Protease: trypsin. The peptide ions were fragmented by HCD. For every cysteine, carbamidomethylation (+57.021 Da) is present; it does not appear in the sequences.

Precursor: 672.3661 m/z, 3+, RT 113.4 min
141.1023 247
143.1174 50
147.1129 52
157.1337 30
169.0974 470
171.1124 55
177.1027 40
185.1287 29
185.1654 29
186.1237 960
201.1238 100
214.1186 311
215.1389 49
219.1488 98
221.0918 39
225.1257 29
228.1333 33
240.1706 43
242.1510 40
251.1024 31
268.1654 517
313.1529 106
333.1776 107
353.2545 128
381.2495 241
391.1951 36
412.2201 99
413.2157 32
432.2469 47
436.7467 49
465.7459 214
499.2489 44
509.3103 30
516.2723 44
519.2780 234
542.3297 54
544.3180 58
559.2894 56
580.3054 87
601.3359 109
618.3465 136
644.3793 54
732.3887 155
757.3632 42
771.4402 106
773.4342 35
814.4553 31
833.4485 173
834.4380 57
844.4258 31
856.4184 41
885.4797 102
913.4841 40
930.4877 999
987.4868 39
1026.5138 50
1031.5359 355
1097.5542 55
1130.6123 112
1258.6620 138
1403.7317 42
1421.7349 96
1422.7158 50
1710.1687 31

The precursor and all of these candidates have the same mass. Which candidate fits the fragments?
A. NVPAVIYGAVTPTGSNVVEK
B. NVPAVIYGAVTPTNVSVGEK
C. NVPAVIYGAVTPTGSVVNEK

NVPAVIYGAVTPTNVSVGEK, candidate B.

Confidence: confident, 99%
Marked peaks:
- 930.49: y9
- 186.12: a2
- 268.17: int. VPA
- 169.10: int. PA
- 1031.54: y10
- 214.12: b2
- 141.10: int. PA-CO
- 381.25: int. PAVI
- 519.28: y5
- 465.75: y9^2+
- 833.45: y8
- 732.39: y7
- 1258.66: y13
- 618.35: y6
- 1130.61: y11
- 601.34: int. PAVIYG
- 333.18: y3
- 313.15: int. PTN
- 885.48: b9
- 201.12: int. VT
- 412.22: int. PTNV
- 1421.73: y14
- 171.11: int. AV
- 147.11: y1
- 143.12: int. AV-CO
- 432.25: y4
- 499.25: int. PTNVS
- 516.27: y10^2+
- 1403.73: y14-H2O
- 221.09: int. YG
- 391.20: int. YGAV
- 228.13: int. GAV
- 814.46: b8